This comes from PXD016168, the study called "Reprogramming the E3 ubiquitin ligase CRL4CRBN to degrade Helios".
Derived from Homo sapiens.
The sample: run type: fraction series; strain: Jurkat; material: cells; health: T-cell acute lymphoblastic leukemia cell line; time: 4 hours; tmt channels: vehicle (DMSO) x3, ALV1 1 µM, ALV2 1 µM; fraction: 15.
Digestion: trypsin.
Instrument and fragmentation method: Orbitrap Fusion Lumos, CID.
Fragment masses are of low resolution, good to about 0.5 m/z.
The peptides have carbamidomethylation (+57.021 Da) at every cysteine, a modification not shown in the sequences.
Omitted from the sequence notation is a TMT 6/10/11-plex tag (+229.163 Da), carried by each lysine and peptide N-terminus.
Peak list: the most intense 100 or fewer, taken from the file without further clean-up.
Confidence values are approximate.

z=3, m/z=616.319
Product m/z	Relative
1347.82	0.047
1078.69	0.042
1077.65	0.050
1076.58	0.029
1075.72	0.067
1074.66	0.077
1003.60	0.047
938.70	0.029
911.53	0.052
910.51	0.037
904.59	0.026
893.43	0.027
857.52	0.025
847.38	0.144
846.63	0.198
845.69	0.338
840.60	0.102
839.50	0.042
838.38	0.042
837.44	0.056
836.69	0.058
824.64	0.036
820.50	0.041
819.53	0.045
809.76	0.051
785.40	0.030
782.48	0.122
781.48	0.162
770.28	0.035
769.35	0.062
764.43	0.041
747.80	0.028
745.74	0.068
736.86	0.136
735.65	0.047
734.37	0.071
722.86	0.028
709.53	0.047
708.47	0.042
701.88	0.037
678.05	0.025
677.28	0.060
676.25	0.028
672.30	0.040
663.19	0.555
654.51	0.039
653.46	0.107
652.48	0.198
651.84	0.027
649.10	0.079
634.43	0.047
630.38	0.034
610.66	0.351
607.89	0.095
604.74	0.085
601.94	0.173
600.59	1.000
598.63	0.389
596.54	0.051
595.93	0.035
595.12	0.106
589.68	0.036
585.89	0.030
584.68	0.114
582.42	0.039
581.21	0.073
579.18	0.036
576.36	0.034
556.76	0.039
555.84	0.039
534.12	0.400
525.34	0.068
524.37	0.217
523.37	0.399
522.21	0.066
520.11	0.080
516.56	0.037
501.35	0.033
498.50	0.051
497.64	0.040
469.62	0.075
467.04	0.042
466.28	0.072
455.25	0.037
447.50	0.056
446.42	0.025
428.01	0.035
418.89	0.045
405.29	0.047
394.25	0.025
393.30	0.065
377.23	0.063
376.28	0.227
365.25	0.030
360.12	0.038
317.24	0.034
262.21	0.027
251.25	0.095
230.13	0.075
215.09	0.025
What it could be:
1. RDMGFTEEEFK (0.99)
Elemental formula: C76[13C]8H129N17[15N]2O25S; Calculated mass: 1845.9337 Da; Intensity explained: 33%; Backbone bonds with an ion: 6 of 10; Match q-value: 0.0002; Residues the ladder does not order: R1-D2, M3-T6
Assigned peaks: b2²⁺ 251.25, y1 376.28, y1 13C 377.23, b2 501.35, y2 523.37, b7²⁺ 534.12, b8²⁺ 598.63, precursor-H2O³⁺ 610.66, y3-H2O 634.43, y3 652.48, y3 13C 653.46, b9²⁺ 663.19, y4 781.48, y5 910.51